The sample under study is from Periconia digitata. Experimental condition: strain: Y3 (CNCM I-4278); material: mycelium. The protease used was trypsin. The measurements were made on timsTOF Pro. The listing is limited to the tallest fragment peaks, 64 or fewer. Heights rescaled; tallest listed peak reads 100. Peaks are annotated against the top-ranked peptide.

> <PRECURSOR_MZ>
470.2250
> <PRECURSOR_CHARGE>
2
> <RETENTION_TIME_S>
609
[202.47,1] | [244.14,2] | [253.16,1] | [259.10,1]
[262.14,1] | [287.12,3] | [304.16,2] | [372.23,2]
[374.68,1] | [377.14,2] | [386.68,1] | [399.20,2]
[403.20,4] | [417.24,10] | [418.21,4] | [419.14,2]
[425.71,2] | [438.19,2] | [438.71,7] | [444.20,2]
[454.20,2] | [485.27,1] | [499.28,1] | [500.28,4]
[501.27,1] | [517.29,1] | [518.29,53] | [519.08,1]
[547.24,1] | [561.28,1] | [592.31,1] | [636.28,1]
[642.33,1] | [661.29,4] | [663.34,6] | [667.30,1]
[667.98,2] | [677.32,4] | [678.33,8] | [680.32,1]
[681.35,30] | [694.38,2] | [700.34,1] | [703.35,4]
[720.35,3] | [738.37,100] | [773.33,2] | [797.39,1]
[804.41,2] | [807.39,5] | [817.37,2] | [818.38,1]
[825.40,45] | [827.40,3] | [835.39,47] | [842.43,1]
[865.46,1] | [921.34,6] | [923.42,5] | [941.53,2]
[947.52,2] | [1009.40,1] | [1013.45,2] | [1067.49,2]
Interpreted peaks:
304.16	y2 +ER
417.24	y3 +I
518.29	y4 +T
681.35	y5 +Y
738.37	y6 +G
825.40	y7 +S
636.28	b6
500.28	y4-H2O
501.27	y4-NH3
663.34	y5-H2O
720.35	y6-H2O
807.39	y7-H2O
Leading candidate: NSGYTIER
Estimated probability: 0.99
Modified residues: none
Chemical formula: C39H62N12O15
Theoretical neutral mass: 938.4458 Da
Backbone bonds with an ion: 6 of 7
Organism: Periconia digitata
Termini: one end was not made by the enzyme
Order not shown by the fragments: E7-R8